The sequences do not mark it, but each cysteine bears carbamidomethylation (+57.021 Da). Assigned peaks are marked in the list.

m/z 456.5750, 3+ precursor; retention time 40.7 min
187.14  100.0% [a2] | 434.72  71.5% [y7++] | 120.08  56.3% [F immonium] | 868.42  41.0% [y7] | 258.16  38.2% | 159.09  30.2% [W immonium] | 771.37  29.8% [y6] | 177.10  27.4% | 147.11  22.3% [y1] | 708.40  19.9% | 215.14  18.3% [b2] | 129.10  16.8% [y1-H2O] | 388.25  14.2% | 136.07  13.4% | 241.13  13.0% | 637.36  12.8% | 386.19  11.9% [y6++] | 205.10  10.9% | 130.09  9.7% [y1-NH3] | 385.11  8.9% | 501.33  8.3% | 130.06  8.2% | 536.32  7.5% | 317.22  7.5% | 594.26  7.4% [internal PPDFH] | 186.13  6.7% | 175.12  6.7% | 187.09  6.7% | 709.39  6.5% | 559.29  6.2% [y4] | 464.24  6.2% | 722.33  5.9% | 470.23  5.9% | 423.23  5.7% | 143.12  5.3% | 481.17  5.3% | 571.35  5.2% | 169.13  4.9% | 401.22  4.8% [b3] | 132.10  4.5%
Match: TLWVPPDFHQK
Certainty: confident
Modified residues: none; Precursor error: -0.1 ppm; Share of listed intensity explained: 62%; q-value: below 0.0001; Source protein: DNA mismatch repair protein (msh-6, Q9N3T8)

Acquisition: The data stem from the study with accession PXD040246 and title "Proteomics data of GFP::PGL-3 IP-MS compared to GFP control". Organism: Caenorhabditis elegans. Experimental condition: material: embryos; treatment: heat stress (26 °C); extract: GFP-Trap immunoprecipitation. Proteolysis: trypsin. Instrument: Orbitrap Exploris 480, HCD.